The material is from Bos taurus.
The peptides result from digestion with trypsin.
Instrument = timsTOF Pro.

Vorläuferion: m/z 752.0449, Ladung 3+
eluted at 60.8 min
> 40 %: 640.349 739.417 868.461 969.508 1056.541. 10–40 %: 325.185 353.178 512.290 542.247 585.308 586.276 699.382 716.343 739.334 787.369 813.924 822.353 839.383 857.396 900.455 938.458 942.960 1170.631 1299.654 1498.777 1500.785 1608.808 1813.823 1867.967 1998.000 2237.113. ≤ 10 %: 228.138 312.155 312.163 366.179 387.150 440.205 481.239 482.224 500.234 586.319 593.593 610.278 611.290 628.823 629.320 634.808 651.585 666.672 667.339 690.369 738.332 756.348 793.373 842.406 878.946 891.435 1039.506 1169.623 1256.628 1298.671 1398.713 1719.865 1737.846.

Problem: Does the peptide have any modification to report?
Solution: No modification to report.

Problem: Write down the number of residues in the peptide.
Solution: 19 residues in total.

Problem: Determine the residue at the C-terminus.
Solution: Arginine, symbol R.

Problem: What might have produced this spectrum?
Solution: QQLEEQTVELSTEVQSLHR
ID confidence: high
Also possible: -

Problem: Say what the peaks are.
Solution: 312.163 (y5-NH3 2+), 353.178 (b3-NH3), 387.150 (int. EEQ), 481.239 (b4-H2O), 482.224 (b4-NH3), 500.234 (int. QLEE), 512.290 (y4), 585.308 (y10 2+), 610.278 (b5-H2O), 640.349 (y5), 666.672 (y17 3+), 690.369 (y12-H2O 2+), 738.332 (b6-H2O), 739.417 (y6), 756.348 (b6), 813.924 (y14 2+), 839.383 (b7-H2O), 857.396 (b7), 868.461 (y7), 938.458 (b8-H2O), 942.960 (y16 2+), 969.508 (y8), 1039.506 (y9-NH3), 1056.541 (y9), 1169.623 (y10), 1298.671 (y11), 1498.777 (y13), 1608.808 (y14-H2O), 1737.846 (y15-H2O), 1998.000 (y17)